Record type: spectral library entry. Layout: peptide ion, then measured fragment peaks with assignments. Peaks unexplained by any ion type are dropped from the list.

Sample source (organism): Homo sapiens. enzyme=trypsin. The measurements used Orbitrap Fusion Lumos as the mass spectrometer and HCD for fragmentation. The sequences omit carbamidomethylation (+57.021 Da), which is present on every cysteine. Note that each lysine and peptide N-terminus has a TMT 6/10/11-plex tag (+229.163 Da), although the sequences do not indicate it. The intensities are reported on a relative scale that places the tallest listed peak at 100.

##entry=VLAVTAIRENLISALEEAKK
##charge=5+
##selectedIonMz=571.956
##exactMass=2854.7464
# m/z, intensity (%), Ion
201.087, 6, int(EA)
201.123, 5, int(VT)
215.139, 5, int(LE-CO)
230.170, 19, intact tag
243.134, 9, int(LE)
329.239, 7, b1
367.271, 8, y2++
376.276, 27, y1
402.789, 19, y3++
442.324, 8, b2
467.311, 38, y4++
513.359, 13, b3
522.826, 8, y5-H2O++
531.832, 67, y5++
588.374, 34, y6++
612.426, 10, b4
623.893, 18, y7++
648.895, 66, b10++
658.398, 18, y8-H2O++
667.408, 100, y8++
705.436, 76, b11++
748.783, 7, y16+++
761.978, 16, b12++
796.489, 19, b13-H2O++
805.495, 20, b13++
832.009, 10, b14-H2O++
841.013, 23, b14++
897.552, 5, b15++
Probability: 0.99

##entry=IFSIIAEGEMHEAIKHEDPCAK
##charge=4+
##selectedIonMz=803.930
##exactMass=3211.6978
# m/z, intensity (%), Ion
110.071, 42, Imm-H
120.081, 13, Imm-F
201.086, 10, int(AE)
230.170, 85, intact tag
315.260, 10, a1
343.256, 19, b1
376.275, 32, y1
447.313, 17, y2
490.325, 14, b2
559.343, 7, b3-H2O
577.355, 23, b3
607.349, 11, y3
690.442, 50, b4
704.396, 100, y4
721.906, 10, y8++
729.388, 11, b11++
799.681, 10, precursor-NH3++++
813.964, 8, y10++
814.462, 14, y10++ M+1
819.420, 15, y5
874.557, 11, b6
878.476, 17, y11++
947.000, 14, y12++
1060.620, 8, b8
1085.520, 9, y7
1189.661, 17, b9
1320.688, 11, b10
Probability: 0.99

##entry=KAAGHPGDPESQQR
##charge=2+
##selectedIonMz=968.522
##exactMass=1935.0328
# m/z, intensity (%), Ion
175.118, 5, y1
230.170, 5, intact tag
442.190, 2, int(PESQ)
518.268, 9, y4
559.435, 3, a1
587.428, 10, b1
596.845, 3, b8++
658.467, 4, b2
726.352, 3, y6-H2O
727.337, 5, y6-NH3
729.502, 5, b3
744.363, 100, y6
786.522, 6, b4
881.467, 3, b13++
895.588, 8, a5
923.582, 19, b5
959.519, 5, precursor-H2O++
960.011, 11, precursor-NH3++
996.429, 2, y9-NH3
1013.462, 12, y9
1192.682, 56, b8
1207.543, 3, y11
1349.611, 4, y13
1418.787, 2, b10
Probability: 0.99

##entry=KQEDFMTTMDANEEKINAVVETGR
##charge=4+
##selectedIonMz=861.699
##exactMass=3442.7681
# m/z, intensity (%), Ion
175.119, 11, y1
230.170, 38, intact tag
232.139, 6, y2
316.162, 7, y3-NH3
333.188, 24, y3
422.768, 10, b3++
462.232, 8, y4
480.283, 100, b4++
553.816, 35, b5++
561.301, 10, y5
619.337, 33, b6++
658.399, 11, y10++
660.368, 10, y6
660.855, 17, b7-H2O++
669.860, 24, b7++
711.379, 16, b8-H2O++
720.384, 15, b8++
722.922, 13, y11++
731.398, 8, y7
787.435, 7, y12++
843.418, 43, b10++
845.449, 23, y8
857.197, 9, precursor-H2O++++
857.448, 30, precursor-NH3++++
857.696, 37, precursor-NH3++++ M+1
878.935, 12, b11++
879.978, 37, y14++
905.130, 11, b17+++
928.808, 7, b18+++
935.954, 7, b12++
937.493, 14, y15++
958.531, 19, y9
959.546, 14, b4
1053.540, 16, y17++
1064.992, 6, b14++
1104.059, 14, y18++
1169.588, 7, y19++
1243.122, 11, y20++
1243.615, 22, b15++
Probability: 0.99

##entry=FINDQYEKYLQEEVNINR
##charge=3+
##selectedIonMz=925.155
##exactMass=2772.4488
# m/z, intensity (%), Ion
136.075, 27, Imm-Y
175.119, 18, y1
230.170, 100, intact tag
377.237, 47, b1
719.391, 72, b4
744.388, 22, y6
748.914, 27, b8++
817.959, 27, y11++
830.444, 32, b9++
873.448, 25, y7
886.981, 42, b10++
919.480, 56, precursor-NH3+++
951.003, 25, b11++
1001.510, 38, y8
1015.535, 28, b12++
1028.033, 44, y14++
1080.055, 33, b13++
1129.593, 26, b14++
1142.574, 22, y16++
Probability: 0.99

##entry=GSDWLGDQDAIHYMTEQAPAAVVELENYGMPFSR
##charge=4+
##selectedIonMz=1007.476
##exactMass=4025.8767
# m/z, intensity (%), Ion
110.071, 11, Imm-H
141.101, 16, int(AP-CO)
169.096, 26, int(AP)
175.118, 12, y1
199.143, 5, int(VV)
229.117, 8, int(VE)
240.133, 42, int(APA)
243.133, 6, int(EL)
245.126, 8, y2-NH3
262.150, 10, y2
278.112, 5, int(NY)
339.202, 12, int(PAAV)
489.249, 49, b3
506.272, 96, y4
637.314, 16, y5
675.330, 18, b4
694.334, 52, y6
762.869, 41, b12++
788.414, 17, b5
844.400, 38, b13++
857.400, 25, y7
909.921, 34, b14++
951.441, 20, b15-H2O++
971.441, 44, y8
1015.958, 8, b16-H2O++
1016.461, 13, b16-NH3++
1024.966, 32, b16++
1079.990, 7, b17-H2O++
1082.475, 6, y9-H2O
1083.458, 8, y9-NH3
1088.522, 5, b8
1088.995, 62, b17++
1100.483, 41, y9
1115.511, 11, b18-H2O++
1116.009, 21, b18-NH3++
1124.514, 100, b18++
1203.543, 14, b9
1208.560, 9, b20++
1209.064, 18, b20++ M+1
1213.570, 26, y10
1244.073, 16, b21++
1274.585, 17, b10
1342.612, 29, y11
1387.670, 23, b11
1424.654, 5, y12-NH3
1441.682, 19, y12
1524.734, 6, b12
Probability: 0.99